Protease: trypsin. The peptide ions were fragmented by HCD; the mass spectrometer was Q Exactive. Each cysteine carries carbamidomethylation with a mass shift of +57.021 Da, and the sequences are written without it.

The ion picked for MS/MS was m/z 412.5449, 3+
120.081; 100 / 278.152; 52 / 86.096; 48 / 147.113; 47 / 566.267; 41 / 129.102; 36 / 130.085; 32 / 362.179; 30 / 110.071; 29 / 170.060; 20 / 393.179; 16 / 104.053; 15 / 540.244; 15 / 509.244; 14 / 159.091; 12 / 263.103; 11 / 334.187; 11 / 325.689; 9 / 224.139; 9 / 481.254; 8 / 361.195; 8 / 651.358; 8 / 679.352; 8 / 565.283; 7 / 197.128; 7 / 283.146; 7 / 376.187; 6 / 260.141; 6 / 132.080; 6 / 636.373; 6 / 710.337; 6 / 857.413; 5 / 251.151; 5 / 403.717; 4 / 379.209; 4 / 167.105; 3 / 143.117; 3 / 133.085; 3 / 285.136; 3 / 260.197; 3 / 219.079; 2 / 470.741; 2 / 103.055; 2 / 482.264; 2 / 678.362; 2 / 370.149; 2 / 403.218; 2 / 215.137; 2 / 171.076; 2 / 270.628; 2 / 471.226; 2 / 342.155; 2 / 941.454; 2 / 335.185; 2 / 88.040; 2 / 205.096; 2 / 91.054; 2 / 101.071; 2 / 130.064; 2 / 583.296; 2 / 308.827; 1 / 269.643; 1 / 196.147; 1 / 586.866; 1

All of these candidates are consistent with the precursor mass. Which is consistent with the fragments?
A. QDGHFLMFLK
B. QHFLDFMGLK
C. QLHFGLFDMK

C, sequence QLHFGLFDMK.

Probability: 99%
Assigned peaks: 120.081 -> F immonium; 278.152 -> y2; 86.096 -> L/I immonium; 147.113 -> y1; 566.267 -> b5-NH3; 129.102 -> y1-H2O; 130.085 -> y1-NH3; 362.179 -> b3-NH3; 110.071 -> H immonium; 393.179 -> y3; 104.053 -> M immonium; 540.244 -> y4; 509.244 -> b4-NH3; 263.103 -> FD internal; 224.139 -> b2-H2O; 361.195 -> b3-H2O; 679.352 -> b6-NH3; 565.283 -> b5-H2O; 283.146 -> b5-H2O^2; 376.187 -> LFD internal; 260.141 -> y2-H2O; 857.413 -> y7; 251.151 -> LH internal; 379.209 -> b3; 285.136 -> HF internal; 470.741 -> b8-H2O^2; 678.362 -> b6-H2O; 270.628 -> y4^2; 471.226 -> b8-NH3^2; 342.155 -> HFG internal; 941.454 -> b8-NH3; 88.040 -> D immonium; 205.096 -> FG internal; 101.071 -> a1; 583.296 -> b5